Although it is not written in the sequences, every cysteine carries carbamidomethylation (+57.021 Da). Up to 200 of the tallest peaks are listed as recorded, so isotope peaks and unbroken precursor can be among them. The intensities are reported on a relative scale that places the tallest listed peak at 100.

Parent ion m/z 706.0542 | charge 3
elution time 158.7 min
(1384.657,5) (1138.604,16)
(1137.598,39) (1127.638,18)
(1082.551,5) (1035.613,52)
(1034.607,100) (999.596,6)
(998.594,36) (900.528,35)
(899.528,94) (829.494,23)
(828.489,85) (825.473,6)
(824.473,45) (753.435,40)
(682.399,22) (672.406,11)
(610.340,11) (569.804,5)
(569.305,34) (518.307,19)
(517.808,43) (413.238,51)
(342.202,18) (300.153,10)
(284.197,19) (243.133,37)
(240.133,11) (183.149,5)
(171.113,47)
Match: LGEQGALLDGQPLAASGHLIR
P(correct): 0.90
PTMs: none
Molecular formula: C92H154N28O29
Precursor mass error: -1.4 ppm
Source protein: Phosphoribosylglycinamide formyltransferase (purN, Q88MB0)
Organism: Pseudomonas putida
Observed mass: 2115.141 Da
Peak labels: b2 at 171.113, b3 at 300.153, internal LLD at 342.202, y10++ at 517.808, y10++ 13C at 518.307, y6 at 682.399, y7 at 753.435, y8 at 824.473, y8 13C at 825.473, y10 at 1034.607, y10 13C at 1035.613, b11 at 1082.551
Another precursor seems to contribute: AVLEVAGVQNVLAK, charge 2, m/z 705.92; its peaks: b3 at 284.197, b4 at 413.238, y6 at 672.406, y8 at 828.489, y9 at 899.528, y10 at 998.594, y11 at 1127.638

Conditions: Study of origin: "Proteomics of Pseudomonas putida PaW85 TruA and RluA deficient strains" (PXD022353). The sample was prepared from Pseudomonas putida KT2440. Conditions of this sample: strain: PaW85 (KT2440 isogenic); material: whole cells; genotype: wild type; medium: M9 glucose + casamino acids; time: mid-log phase. The peptides result from digestion with trypsin. Note that the instrument was LTQ Orbitrap XL.